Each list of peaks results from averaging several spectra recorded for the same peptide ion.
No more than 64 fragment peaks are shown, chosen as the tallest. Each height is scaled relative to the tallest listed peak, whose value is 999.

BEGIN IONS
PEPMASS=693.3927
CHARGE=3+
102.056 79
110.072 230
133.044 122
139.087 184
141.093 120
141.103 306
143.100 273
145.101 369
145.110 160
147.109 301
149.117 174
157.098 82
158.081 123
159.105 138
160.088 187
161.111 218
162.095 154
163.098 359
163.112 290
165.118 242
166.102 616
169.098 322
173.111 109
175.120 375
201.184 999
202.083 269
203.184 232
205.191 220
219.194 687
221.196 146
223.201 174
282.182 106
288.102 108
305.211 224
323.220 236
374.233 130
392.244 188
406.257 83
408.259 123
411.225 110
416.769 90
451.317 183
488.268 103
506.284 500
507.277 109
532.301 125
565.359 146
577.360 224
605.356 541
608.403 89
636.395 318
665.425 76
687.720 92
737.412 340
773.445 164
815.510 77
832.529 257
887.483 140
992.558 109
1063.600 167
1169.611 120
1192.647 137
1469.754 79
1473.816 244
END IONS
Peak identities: y1 = 175.120 | y4 = 832.529 | y4++ = 416.769 | y5 = 992.558 | y6 = 1063.600 | y6++ = 532.301 | y7 = 1192.647 | y10 = 1473.816 | y10++ = 737.412 | b1 = 392.244 | b2 = 506.284 | b3 = 605.356 | b5 = 773.445 | y4-NH3 = 815.510 | y4-NH3++ = 408.259 | b2-H2O = 488.268 | a3 = 577.360 | precursor-NH3+++ = 687.720 | PAL internal = 282.182 | PALE internal = 411.225 | immonium E = 102.056 | immonium C(cam) = 133.044 | cleaved tag = 305.211
Top candidate: (itraq8)-SNVPALEAC(cam)PQK(itraq8)R, probability 99%
Calculated monoisotopic mass: 2077.1564 Da; Bond coverage: 9 of 12; Protein: Small ribosomal subunit protein uS12 (rpsL, P0A7S3); Location: 19-31

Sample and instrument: Source species: Escherichia coli. Fragmentation | HCD.